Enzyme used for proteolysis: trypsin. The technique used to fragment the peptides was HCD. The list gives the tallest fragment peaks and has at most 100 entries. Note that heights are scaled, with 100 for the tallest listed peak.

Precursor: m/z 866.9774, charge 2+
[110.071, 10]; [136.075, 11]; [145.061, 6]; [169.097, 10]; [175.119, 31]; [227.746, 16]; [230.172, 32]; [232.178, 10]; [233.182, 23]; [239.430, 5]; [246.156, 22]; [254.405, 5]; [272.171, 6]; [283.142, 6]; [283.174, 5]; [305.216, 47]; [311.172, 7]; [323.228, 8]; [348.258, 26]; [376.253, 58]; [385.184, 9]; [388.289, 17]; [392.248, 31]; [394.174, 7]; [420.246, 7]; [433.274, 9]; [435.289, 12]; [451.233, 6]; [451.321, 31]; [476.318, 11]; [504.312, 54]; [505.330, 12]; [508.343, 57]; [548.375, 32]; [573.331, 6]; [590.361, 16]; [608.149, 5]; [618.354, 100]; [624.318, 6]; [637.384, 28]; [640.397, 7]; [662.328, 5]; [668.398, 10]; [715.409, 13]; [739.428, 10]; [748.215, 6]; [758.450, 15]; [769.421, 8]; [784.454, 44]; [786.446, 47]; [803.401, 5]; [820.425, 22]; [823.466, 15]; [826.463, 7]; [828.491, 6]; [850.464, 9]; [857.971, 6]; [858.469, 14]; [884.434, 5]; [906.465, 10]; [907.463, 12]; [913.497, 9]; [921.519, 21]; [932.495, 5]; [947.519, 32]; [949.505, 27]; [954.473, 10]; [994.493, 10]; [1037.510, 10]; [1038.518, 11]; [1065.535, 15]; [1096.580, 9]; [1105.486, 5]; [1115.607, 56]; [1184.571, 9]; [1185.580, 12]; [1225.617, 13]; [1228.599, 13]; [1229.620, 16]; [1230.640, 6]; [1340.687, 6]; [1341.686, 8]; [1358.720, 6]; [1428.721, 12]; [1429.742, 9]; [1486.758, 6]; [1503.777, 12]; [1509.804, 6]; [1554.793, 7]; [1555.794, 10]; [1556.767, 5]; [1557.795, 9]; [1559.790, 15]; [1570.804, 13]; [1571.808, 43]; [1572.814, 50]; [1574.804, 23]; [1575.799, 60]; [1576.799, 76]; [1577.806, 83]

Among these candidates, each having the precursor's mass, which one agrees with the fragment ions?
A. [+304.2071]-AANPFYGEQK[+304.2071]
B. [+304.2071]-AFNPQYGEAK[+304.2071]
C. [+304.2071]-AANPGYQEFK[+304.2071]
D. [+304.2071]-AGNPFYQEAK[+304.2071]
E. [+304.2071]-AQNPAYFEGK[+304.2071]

The answer is E. Tally of matched b and y ions: 2 for A, 3 for B, 3 for C, 3 for D and 14 for E.

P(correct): 99%
Identified fragments: 136.08 imm. Y, 283.14 internal-NPA, 305.22 intact tag, 348.26 a1, 376.25 b1, 451.32 y1, 476.32 a2, 504.31 b2, 508.34 y2, 590.36 a3, 618.35 b3, 637.38 y3, 715.41 b4, 758.45 a5, 769.42 b5-17, 784.45 y4, 786.45 b5, 857.97 p-18^2+, 858.47 p-17^2+, 921.52 a6, 947.52 y5, 949.51 b6, 1096.58 b7, 1115.61 y7, 1225.62 b8, 1340.69 y9-17, 1341.69 y9-17 isotope